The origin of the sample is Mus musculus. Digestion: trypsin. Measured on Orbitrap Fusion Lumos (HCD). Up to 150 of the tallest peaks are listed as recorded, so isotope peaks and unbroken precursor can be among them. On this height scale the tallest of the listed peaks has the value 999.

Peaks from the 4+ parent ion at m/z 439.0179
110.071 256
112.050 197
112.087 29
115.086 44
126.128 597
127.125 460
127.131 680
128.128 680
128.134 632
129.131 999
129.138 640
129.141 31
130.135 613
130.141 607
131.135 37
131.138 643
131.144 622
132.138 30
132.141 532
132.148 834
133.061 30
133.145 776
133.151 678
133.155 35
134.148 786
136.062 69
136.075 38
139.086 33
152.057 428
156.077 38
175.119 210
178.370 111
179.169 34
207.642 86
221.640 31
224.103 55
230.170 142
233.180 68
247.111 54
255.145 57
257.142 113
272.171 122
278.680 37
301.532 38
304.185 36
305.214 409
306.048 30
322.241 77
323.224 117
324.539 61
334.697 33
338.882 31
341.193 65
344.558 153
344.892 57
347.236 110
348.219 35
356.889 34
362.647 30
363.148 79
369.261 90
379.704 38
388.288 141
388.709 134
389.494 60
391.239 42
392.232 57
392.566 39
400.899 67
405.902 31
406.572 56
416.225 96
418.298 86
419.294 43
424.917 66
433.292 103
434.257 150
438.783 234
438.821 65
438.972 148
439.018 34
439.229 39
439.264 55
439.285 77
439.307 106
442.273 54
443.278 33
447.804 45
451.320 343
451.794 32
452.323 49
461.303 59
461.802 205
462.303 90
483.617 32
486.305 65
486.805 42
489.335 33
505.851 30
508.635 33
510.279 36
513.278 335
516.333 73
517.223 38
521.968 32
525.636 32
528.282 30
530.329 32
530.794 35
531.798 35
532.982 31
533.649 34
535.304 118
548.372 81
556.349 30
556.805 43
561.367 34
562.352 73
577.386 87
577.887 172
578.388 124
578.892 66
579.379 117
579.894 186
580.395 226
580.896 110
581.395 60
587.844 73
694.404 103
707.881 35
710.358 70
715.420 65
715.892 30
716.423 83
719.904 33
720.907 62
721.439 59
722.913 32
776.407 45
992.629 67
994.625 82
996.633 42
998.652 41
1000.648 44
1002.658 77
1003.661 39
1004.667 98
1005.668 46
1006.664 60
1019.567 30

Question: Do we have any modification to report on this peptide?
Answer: Yes, the peptide carries a TMTpro tag on the N-terminus, a TMTpro tag on K1 and a TMTpro tag on K7.

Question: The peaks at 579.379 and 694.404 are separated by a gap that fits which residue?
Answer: Gap: 115.025 | Match: aspartate (D) | Residue mass: 115.027

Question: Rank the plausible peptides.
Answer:
* [+304.2071]-K[+304.2071]QGHDQK[+304.2071]: 99%

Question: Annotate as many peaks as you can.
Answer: 110.071 is immonium H, 126.128 is reporter ion, 127.125 is reporter ion, 127.131 is reporter ion, 128.128 is reporter ion, 128.134 is reporter ion, 129.131 is reporter ion, 129.138 is reporter ion, 129.141 is reporter ion, 130.135 is reporter ion, 130.141 is reporter ion, 131.135 is reporter ion, 131.138 is reporter ion, 131.144 is reporter ion, 132.138 is reporter ion, 132.141 is reporter ion, 132.148 is reporter ion, 133.145 is reporter ion, 133.151 is reporter ion, 133.155 is reporter ion, 134.148 is reporter ion, 305.214 is intact tag, 369.261 is b1++, 392.232 is b5+++, 392.566 is b5+++ isotope, 433.292 is b2++, 439.018 is parent++++, 451.320 is y1, 452.323 is y1 isotope, 461.802 is b3++, 462.303 is b3++ isotope, 530.329 is b4++, 561.367 is y2-H2O, 562.352 is y2-NH3, 579.379 is y2, 587.844 is b5++, 694.404 is y3

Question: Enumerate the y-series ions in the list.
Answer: y1, y2 and y3.

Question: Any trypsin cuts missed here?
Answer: Missed cleavages: 1; C-terminal to K1.

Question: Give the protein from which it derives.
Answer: Zinc finger protein 706 (Znf706, Q9D115), residues 24 to 30.